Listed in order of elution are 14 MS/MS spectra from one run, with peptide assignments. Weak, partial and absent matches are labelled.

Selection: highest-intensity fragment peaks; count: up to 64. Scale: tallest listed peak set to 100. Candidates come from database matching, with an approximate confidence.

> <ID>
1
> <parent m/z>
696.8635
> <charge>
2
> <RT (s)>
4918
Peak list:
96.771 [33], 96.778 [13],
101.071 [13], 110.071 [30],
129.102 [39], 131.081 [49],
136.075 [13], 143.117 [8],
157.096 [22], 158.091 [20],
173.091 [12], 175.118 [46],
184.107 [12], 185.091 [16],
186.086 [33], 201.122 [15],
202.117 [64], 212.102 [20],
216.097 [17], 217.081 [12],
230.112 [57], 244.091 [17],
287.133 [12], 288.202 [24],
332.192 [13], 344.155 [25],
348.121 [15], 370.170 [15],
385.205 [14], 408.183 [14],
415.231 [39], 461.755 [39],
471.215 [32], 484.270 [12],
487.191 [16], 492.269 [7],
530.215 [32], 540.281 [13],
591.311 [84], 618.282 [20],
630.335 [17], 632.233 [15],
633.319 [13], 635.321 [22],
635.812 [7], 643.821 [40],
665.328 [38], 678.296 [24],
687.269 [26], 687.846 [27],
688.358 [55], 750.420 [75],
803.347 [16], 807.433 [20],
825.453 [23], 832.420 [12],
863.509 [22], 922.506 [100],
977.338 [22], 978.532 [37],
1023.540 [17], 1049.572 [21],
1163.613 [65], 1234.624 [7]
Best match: [+57.0215]-TANADLPLAHGQK
How sure: 50%
Annotated peaks: 332.192: y3+ | 540.281: y5+ | 750.420: y7+ | 863.509: y8+ | 978.532: y9+ | 1049.572: y10+ | 1163.613: y11+ | 230.112: b2+ | 344.155: b3+ | 530.215: b5+ | 129.102: y1-H2O+ | 212.102: b2-H2O+ | 131.081: a1+ | 202.117: a2+ | 687.846: parent-H2O++ | 688.358: parent-NH3++ | 101.071: immonium Q | 110.071: immonium H

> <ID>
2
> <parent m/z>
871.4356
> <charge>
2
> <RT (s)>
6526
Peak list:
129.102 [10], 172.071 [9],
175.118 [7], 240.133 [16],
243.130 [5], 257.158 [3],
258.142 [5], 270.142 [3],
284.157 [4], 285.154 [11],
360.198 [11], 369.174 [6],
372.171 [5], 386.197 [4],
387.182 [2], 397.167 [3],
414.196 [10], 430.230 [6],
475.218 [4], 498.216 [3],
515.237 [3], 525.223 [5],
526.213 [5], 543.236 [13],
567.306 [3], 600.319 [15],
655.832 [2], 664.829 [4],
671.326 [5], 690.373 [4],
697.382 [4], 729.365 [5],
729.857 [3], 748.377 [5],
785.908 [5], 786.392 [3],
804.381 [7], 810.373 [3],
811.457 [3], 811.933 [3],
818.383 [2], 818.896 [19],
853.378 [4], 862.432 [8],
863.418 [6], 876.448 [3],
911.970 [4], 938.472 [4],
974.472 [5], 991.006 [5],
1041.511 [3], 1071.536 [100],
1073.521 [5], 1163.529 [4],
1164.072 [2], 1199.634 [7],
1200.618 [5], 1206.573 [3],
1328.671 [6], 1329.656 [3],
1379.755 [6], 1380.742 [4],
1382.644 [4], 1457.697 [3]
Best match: GNLEEKPGLSIEDNAR
How sure: 99%
Calculated monoisotopic mass: 1740.8642 Da | Bonds covered: 10 of 15 | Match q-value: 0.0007 | Specificity: one end was not made by the enzyme
Annotated peaks: 175.118: y1+ | 360.198: y3+ | 475.218: y4+ | 804.381: y7+ | 974.472: y9+ | 1071.536: y10+ | 1199.634: y11+ | 600.319: y11++ | 1328.671: y12+ | 1457.697: y13+ | 729.365: y13++ | 785.908: y14++ | 172.071: b2+ | 285.154: b3+ | 414.196: b4+ | 543.236: b5+ | 671.326: b6+ | 655.832: y12-H2O++ | 397.167: b4-NH3+ | 525.223: b5-H2O+ | 526.213: b5-NH3+ | 257.158: a3+ | 862.432: parent-H2O++ | 240.133: internal EK-H2O | 243.130: internal LE | 258.142: internal EK | 369.174: internal EEK-H2O | 372.171: internal LEE | 387.182: internal EEK

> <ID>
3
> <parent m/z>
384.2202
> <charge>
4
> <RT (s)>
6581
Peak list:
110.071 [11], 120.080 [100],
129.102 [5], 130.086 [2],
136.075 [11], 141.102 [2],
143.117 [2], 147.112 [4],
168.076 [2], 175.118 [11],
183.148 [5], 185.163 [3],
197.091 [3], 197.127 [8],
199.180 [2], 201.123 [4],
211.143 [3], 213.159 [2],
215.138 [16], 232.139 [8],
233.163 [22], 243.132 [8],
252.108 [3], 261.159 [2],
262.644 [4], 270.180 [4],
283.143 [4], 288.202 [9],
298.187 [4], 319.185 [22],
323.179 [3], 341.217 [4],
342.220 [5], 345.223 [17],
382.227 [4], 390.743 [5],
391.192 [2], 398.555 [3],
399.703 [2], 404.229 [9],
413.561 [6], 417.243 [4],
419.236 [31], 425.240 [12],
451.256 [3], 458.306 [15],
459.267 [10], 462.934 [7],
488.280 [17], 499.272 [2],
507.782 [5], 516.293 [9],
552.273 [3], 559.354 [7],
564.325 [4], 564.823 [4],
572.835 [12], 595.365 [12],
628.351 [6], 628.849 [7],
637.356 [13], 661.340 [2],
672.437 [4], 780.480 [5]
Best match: FIELNHK[+57.0215]HLLGR
How sure: 90%
Calculated monoisotopic mass: 1532.8576 Da | Bonds covered: 10 of 11 | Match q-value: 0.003
Annotated peaks: 175.118: y1+ | 232.139: y2+ | 345.223: y3+ | 458.306: y4+ | 595.365: y5+ | 298.187: y5++ | 780.480: y6+ | 390.743: y6++ | 516.293: y8++ | 572.835: y9++ | 382.227: y9+++ | 637.356: y10++ | 425.240: y10+++ | 462.934: y11+++ | 261.159: b2+ | 507.782: y8-NH3++ | 564.325: y9-NH3++ | 628.351: y10-H2O++ | 628.849: y10-NH3++ | 233.163: a2+ | 215.138: internal IE-CO | 243.132: internal IE | 252.108: internal NH | 323.179: internal HK[+57.0215] | 110.071: immonium H | 120.080: immonium F | 564.823: y9-NH3++ iso1

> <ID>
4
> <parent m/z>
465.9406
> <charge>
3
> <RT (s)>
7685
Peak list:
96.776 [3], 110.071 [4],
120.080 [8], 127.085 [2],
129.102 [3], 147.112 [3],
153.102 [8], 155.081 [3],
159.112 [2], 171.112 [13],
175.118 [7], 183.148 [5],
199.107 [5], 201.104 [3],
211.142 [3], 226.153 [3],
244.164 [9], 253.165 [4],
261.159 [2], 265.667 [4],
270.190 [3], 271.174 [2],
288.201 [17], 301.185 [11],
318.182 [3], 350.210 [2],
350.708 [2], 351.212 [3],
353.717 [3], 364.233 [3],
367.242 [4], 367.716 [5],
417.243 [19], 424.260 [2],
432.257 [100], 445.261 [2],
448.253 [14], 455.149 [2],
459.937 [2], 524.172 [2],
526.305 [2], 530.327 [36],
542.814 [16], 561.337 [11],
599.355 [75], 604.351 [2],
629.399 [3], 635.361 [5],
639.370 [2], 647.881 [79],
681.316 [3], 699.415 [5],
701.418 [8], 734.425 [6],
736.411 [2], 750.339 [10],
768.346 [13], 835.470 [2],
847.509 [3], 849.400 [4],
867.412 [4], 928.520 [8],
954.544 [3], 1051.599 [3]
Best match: TPLRPGGGVIFGPK
How sure: 99%
Calculated monoisotopic mass: 1394.8034 Da | Bonds covered: 10 of 13 | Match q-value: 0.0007
Annotated peaks: 147.112: y1+ | 244.164: y2+ | 301.185: y3+ | 448.253: y4+ | 561.337: y5+ | 928.520: y10+ | 542.814: y11++ | 599.355: y12++ | 647.881: y13++ | 432.257: y13+++ | 199.107: b2+ | 736.411: b8+ | 835.470: b9+ | 129.102: y1-H2O+ | 226.153: y2-H2O+ | 639.370: y13-NH3++ | 604.351: b6-H2O+ | 171.112: a2+ | 459.937: parent-H2O+++ | 127.085: internal PG-CO | 155.081: internal PG | 183.148: internal PL-CO | 211.142: internal PL | 261.159: internal IF | 270.190: internal LR | 318.182: internal IFG | 367.242: internal PLR | 120.080: immonium F

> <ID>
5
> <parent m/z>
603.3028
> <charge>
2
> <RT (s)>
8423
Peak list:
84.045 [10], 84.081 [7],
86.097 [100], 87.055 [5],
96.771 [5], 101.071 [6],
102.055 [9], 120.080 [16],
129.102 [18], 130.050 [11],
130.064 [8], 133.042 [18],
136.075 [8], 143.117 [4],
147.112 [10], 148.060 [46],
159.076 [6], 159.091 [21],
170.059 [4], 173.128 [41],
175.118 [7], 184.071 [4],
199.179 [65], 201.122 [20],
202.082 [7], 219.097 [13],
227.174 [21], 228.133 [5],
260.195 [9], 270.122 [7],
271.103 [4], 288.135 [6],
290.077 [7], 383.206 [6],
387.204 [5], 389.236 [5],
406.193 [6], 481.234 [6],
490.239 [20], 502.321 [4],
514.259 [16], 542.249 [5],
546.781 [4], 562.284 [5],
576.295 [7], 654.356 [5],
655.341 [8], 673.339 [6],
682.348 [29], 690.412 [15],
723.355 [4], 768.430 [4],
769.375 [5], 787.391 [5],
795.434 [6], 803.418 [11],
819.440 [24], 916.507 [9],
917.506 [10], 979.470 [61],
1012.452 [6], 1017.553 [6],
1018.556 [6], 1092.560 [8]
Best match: SIGSTGGLLNSAE
How sure: 75%
Annotated peaks: 148.060: y1+ | 219.097: y2+ | 201.122: b2+ | 673.339: b8+ | 130.050: y1-H2O+ | 542.249: b7-H2O+ | 655.341: b8-H2O+ | 768.430: b9-H2O+ | 173.128: a2+ | 228.133: internal GGL | 84.045: immonium E-H2O | 86.097: immonium L/I | 87.055: immonium N | 102.055: immonium E

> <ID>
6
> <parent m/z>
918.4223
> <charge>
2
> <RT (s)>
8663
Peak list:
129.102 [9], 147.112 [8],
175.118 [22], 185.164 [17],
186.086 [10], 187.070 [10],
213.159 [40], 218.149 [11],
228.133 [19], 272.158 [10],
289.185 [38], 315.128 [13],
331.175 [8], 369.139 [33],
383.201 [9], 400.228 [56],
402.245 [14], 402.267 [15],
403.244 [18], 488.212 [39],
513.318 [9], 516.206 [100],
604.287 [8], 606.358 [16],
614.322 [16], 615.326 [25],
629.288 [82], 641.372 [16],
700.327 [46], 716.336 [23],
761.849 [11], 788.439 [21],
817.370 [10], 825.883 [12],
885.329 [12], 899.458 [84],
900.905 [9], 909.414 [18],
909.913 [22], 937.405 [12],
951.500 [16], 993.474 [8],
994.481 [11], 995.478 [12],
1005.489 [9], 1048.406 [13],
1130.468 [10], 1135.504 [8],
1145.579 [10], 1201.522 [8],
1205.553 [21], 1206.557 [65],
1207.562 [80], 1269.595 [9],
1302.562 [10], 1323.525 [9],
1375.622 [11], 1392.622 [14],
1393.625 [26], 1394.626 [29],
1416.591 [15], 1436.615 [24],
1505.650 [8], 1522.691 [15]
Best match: GQQFDDH[+57.0215]YFGAIPQR
How sure: 75%
Annotated peaks: 175.118: y1+ | 400.228: y3+ | 641.372: y6+ | 788.439: y7+ | 951.500: y8+ | 1145.579: y9+ | 1375.622: y11+ | 1522.691: y12+ | 761.849: y12++ | 825.883: y13++ | 186.086: b2+ | 1048.406: b8+ | 1323.525: b11+ | 1436.615: b12+ | 383.201: y3-NH3+ | 817.370: y13-NH3++ | 909.414: parent-H2O++ | 909.913: parent-NH3++

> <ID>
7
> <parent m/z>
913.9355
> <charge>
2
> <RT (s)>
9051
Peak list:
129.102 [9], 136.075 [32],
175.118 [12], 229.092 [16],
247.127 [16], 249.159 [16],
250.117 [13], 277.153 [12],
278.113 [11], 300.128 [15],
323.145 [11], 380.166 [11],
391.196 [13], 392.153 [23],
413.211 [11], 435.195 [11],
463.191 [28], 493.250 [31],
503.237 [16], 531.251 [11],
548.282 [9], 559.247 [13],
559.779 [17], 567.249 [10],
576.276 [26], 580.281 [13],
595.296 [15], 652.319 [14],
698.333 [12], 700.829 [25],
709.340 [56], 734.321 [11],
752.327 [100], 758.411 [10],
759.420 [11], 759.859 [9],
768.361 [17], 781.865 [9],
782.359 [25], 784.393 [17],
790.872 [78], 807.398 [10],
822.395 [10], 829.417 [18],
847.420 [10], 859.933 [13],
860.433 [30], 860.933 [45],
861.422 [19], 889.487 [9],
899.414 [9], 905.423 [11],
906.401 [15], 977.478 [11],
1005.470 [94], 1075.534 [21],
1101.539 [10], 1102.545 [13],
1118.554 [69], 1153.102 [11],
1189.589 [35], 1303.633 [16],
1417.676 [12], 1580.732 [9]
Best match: ANHGISGDPGVIANNYID
How sure: 99%
Calculated monoisotopic mass: 1825.8595 Da | Bonds covered: 13 of 17 | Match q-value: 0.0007 | Specificity: one end was not made by the enzyme
Annotated peaks: 247.127: y2+ | 822.395: y7+ | 1075.534: y10+ | 323.145: b3+ | 380.166: b4+ | 493.250: b5+ | 580.281: b6+ | 752.327: b8+ | 906.401: b10+ | 1005.470: b11+ | 503.237: b11++ | 1118.554: b12+ | 559.779: b12++ | 1189.589: b13+ | 595.296: b13++ | 1303.633: b14+ | 652.319: b14++ | 1417.676: b15+ | 709.340: b15++ | 1580.732: b16+ | 790.872: b16++ | 847.420: b17++ | 734.321: b8-H2O+ | 700.829: b15-NH3++ | 781.865: b16-H2O++ | 782.359: b16-NH3++ | 977.478: a11+ | 905.423: parent-NH3++ | 229.092: internal NN | 249.159: internal YI-CO | 250.117: internal NY-CO | 277.153: internal YI | 278.113: internal NY | 300.128: internal ANN | 391.196: internal NYI | 392.153: internal NNY | 413.211: internal IANN | 463.191: internal ANNY | 136.075: immonium Y

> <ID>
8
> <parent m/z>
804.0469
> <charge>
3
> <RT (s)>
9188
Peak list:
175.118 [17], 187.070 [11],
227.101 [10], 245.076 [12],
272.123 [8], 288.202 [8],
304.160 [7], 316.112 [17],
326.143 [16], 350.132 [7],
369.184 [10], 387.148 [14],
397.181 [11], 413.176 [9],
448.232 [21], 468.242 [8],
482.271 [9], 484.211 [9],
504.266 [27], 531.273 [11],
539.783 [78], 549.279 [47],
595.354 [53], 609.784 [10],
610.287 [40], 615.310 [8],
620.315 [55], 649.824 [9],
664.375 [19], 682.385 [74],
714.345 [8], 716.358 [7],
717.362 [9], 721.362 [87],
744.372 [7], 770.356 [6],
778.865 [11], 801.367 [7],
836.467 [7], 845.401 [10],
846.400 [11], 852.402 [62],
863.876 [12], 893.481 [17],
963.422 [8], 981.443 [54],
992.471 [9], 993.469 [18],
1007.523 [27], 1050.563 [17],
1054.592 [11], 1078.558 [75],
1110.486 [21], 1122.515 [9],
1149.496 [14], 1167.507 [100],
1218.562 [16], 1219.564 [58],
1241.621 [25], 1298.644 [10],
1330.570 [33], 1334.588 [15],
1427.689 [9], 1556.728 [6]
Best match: no peptide assigned

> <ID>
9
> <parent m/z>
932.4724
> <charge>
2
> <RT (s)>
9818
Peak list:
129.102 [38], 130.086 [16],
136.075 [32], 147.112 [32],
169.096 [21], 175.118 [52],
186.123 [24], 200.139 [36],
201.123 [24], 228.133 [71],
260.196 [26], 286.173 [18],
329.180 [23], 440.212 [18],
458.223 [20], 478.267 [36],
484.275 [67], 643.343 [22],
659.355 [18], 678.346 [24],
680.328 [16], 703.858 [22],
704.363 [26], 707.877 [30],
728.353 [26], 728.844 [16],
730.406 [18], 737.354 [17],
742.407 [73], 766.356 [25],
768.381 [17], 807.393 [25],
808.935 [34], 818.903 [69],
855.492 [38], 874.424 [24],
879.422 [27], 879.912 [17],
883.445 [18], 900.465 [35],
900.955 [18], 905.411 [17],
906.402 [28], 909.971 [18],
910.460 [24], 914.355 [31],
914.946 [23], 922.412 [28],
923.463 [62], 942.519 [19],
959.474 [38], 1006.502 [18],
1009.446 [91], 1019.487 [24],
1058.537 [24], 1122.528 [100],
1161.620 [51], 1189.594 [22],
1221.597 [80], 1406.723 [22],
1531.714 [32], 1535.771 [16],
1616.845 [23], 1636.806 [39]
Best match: VQTEK[+57.0215]VLSDESEAMLK
How sure: 90%
Calculated monoisotopic mass: 1862.9295 Da | Bonds covered: 12 of 15 | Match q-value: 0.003
Annotated peaks: 147.112: y1+ | 260.196: y2+ | 678.346: y6+ | 807.393: y7+ | 922.412: y8+ | 1009.446: y9+ | 1122.528: y10+ | 1221.597: y11+ | 1406.723: y12+ | 703.858: y12++ | 1535.771: y13+ | 768.381: y13++ | 1636.806: y14+ | 818.903: y14++ | 228.133: b2+ | 329.180: b3+ | 458.223: b4+ | 643.343: b5+ | 742.407: b6+ | 855.492: b7+ | 942.519: b8+ | 737.354: b13++ | 129.102: y1-H2O+ | 130.086: y1-NH3+ | 874.424: y15-NH3++ | 440.212: b4-H2O+ | 728.353: b13-H2O++ | 728.844: b13-NH3++ | 200.139: a2+ | 923.463: parent-H2O++ | 201.123: internal LS | 704.363: y12++ iso1

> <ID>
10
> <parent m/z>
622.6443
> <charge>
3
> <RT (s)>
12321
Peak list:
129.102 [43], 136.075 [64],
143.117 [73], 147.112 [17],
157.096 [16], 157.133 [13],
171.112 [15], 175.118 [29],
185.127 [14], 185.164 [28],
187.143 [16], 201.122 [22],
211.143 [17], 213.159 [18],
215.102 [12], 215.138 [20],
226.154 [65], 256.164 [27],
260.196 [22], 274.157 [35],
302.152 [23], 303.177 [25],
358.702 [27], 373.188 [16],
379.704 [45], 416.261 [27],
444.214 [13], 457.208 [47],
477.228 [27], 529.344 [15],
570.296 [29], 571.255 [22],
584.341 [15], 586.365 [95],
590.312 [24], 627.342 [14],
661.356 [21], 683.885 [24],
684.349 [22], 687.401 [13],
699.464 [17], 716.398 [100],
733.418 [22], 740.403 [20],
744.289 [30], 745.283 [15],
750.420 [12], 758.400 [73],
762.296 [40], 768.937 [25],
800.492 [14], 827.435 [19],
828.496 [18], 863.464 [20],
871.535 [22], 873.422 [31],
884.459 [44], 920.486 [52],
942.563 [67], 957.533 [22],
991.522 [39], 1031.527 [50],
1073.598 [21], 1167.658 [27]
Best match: no reliable match

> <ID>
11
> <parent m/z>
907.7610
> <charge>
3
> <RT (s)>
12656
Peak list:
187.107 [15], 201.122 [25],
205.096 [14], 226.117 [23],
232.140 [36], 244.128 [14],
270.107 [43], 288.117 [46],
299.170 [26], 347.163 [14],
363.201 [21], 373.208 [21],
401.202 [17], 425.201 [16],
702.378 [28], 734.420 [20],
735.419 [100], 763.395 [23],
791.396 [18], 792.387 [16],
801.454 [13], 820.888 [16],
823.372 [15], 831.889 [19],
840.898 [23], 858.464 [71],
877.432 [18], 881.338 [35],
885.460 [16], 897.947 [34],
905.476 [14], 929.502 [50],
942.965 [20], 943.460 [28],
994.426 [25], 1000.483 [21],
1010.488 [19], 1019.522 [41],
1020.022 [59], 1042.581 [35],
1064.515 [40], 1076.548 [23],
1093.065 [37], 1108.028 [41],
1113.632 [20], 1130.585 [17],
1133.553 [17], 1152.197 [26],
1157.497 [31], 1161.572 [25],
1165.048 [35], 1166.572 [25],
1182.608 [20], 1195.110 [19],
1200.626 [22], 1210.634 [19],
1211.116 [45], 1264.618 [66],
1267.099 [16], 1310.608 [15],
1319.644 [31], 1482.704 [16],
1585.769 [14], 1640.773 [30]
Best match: VSGFNSGADDYLTKPFDLEELM[+15.9949]VR as its M+2 isotope
How sure: 80%
Close rivals: VSGFN[+0.9840]SGADDYLTKPFDLEELM[+15.9949]VR as its M+1 isotope [10%]
The 1 Da shift has two readings: isotope or deamidation.
Annotated peaks, assuming the first: 792.387: y6+ | 905.476: y7+ | 1264.618: y10+ | 885.460: y14++ | 942.965: y15++ | 1000.483: y16++ | 1064.515: y18++ | 1108.028: y19++ | 1165.048: y20++ | 1267.099: y22++ | 1310.608: y23++ | 187.107: b2+ | 244.128: b3+ | 1200.626: y10-CH4SO+ | 226.117: b3-H2O+ | 943.460: y15++ iso1

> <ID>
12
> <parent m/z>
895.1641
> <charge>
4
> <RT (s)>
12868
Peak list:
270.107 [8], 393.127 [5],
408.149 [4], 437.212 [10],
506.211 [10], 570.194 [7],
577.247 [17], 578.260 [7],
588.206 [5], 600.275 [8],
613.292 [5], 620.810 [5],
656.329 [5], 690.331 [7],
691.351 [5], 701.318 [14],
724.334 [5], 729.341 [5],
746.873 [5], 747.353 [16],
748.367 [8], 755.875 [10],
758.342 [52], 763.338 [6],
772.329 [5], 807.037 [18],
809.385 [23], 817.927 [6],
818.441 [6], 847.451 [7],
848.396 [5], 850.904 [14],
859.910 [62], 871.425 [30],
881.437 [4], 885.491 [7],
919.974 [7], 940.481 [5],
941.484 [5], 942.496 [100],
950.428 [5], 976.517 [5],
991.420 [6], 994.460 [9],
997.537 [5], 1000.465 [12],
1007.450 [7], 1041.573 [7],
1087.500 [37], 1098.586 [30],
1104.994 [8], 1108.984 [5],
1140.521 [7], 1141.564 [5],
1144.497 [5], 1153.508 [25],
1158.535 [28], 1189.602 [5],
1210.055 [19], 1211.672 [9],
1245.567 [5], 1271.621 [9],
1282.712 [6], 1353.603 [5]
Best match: MKDAAIAIANDRN[+0.9840]GITPGDC[+57.0215]SALM[+15.9949]SEVGTYFDR as its M+1 isotope
How sure: 45%
Close rivals: MKDAAIAIAN[+0.9840]DRNGITPGDC[+57.0215]SALM[+15.9949]SEVGTYFDR as its M+1 isotope [10%]
Annotated peaks, assuming the first: 437.212: y3+ | 600.275: y4+ | 701.318: y5+ | 758.342: y6+ | 885.491: b9+ | 613.292: b6-NH3+

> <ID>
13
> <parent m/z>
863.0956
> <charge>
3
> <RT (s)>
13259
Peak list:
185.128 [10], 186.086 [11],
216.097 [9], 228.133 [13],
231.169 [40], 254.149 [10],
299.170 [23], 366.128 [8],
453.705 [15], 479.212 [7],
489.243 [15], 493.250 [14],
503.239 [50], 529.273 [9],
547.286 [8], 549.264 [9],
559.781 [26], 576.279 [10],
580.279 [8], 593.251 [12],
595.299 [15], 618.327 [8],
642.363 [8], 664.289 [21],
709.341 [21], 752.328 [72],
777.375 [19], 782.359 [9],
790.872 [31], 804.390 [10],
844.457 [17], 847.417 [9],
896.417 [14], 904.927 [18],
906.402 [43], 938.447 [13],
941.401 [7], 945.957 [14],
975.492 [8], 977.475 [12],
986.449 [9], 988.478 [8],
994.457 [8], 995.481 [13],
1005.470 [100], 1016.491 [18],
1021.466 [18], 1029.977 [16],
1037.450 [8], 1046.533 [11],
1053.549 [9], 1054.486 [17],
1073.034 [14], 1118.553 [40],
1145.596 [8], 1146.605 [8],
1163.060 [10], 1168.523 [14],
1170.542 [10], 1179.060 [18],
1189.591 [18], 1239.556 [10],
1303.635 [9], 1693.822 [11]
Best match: ANHGISGDPGVIANNYIDYAIN[+0.9840]ALI as its M+1 isotope
How sure: 85%
Calculated monoisotopic mass: 2585.2762 Da | Bonds covered: 13 of 24
Annotated peaks: 186.086: b2+ | 493.250: b5+ | 580.279: b6+ | 752.328: b8+ | 906.402: b10+ | 453.705: b10++ | 1005.470: b11+ | 503.239: b11++ | 1118.553: b12+ | 559.781: b12++ | 1189.591: b13+ | 595.299: b13++ | 1303.635: b14+ | 709.341: b15++ | 790.872: b16++ | 1693.822: b17+ | 847.417: b17++ | 904.927: b18++ | 782.359: b16-NH3++ | 896.417: b18-NH3++ | 977.475: a11+ | 185.128: internal IA | 254.149: internal PGV | 299.170: internal IAN

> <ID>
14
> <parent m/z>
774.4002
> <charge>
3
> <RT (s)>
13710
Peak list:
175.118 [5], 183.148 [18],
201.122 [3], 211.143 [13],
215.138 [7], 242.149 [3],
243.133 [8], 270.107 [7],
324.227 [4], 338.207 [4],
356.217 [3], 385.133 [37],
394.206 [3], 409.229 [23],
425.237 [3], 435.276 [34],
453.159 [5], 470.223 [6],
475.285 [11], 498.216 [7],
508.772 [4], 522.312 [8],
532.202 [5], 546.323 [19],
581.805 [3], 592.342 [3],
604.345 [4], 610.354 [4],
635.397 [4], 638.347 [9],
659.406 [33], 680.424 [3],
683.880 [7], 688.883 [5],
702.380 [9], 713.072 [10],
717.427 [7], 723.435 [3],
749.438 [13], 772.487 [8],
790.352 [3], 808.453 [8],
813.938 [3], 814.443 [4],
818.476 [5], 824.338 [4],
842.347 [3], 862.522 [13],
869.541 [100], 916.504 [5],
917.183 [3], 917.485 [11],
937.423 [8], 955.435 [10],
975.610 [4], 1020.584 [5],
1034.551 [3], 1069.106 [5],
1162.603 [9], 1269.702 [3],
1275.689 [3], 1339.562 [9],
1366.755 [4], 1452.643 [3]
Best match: no peptide assigned

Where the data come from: The enzyme used for digestion was trypsin. Instrument and fragmentation method: Q Exactive, HCD.